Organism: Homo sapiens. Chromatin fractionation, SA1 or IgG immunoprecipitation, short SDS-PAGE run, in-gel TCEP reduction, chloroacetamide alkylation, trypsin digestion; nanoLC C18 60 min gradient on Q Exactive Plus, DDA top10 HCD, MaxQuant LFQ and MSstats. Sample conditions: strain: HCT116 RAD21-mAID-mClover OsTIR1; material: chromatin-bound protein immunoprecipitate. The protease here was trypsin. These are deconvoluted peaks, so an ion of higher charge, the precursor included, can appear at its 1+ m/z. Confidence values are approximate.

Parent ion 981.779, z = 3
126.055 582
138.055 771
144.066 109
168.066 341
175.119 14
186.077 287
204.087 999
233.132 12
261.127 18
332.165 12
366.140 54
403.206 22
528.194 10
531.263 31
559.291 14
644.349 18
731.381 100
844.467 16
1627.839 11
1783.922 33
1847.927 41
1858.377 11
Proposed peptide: no reliable match
Measured neutral mass: 2942.315 Da